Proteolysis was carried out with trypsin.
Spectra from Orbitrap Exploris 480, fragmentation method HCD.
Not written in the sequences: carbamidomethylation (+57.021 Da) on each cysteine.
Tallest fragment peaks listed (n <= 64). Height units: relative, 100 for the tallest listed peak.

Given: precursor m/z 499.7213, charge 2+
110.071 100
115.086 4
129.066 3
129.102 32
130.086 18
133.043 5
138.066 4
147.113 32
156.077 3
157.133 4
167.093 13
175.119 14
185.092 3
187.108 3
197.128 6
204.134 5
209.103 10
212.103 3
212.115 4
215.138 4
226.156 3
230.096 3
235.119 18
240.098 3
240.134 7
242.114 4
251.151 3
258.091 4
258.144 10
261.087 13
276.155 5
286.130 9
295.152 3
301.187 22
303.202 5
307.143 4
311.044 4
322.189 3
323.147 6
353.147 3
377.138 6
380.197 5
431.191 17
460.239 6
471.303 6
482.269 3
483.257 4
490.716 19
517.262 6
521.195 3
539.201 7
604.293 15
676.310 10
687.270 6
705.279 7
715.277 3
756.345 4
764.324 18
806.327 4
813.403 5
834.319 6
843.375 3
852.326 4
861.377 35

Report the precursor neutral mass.
A neutral mass of 997.428 Da follows from (m/z − 1.00728) × 2.

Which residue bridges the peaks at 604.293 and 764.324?
Measured gap 160.031 versus residue mass 160.031: a match to cysteine (C) with carbamidomethylation.

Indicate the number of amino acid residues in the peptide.
9 residues.

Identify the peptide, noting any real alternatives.
HPCSGPSEK (confidence 99%)

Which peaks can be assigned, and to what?
- 110.071: immonium H
- 861.377: y8
- 129.102: y1-H2O
- 147.113: y1
- 490.716: precursor-H2O++
- 764.324: y7
- 130.086: y1-NH3
- 235.119: b2
- 431.191: y8++
- 604.293: y6
- 258.144: y2-H2O
- 705.279: b7-H2O
- 539.201: b5
- 834.319: b8-H2O
- 377.138: b3-H2O
- 460.239: y4
- 517.262: y5
- 133.043: immonium C(cam)
- 276.155: y2
- 258.091: internal PC
- 852.326: b8
- 242.114: internal SGP
- 185.092: internal PS
- 521.195: b5-H2O
- 230.096: internal PC-CO